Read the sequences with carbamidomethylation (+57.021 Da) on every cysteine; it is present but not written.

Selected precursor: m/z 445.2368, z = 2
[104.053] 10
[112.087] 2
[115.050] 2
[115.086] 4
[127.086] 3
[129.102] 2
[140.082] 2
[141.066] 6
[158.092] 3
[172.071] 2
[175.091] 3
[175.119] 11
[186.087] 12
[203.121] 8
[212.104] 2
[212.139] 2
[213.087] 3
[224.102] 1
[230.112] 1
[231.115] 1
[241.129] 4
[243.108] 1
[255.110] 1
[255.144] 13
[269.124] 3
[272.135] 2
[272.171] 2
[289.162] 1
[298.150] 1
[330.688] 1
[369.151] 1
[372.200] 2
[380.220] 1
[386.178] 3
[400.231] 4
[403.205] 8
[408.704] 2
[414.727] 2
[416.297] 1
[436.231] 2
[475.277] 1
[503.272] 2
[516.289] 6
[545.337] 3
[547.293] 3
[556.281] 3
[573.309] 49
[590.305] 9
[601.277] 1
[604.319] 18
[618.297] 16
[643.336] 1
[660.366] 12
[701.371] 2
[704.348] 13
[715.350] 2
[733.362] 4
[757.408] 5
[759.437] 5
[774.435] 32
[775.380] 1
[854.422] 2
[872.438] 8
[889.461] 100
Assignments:
- 175.119: y1 +R
- 272.171: y2 +P
- 400.231: y3 +Q
- 547.293: y4 +F
- 604.319: y5 +G
- 733.362: y6 +E
- 618.297: b5
- 715.350: b6 +P
- 158.092: y1-NH3
- 255.144: y2-NH3
- 269.124: b2-NH3
- 601.277: b5-NH3
- 590.305: a5
- 436.231: precursor-H2O 2+
- 889.461: precursor
- 112.087: R-NH3 immonium
Ranked matches: {"REGFQPR": "99%"}
Modified residues: none | Error: +2.7 ppm | Share of listed intensity explained: 44% | Order not shown by the fragments: none

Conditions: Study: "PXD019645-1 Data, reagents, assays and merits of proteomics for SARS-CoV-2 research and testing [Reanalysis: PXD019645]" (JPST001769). Digestion enzyme: trypsin. Instrument | Orbitrap Fusion Lumos.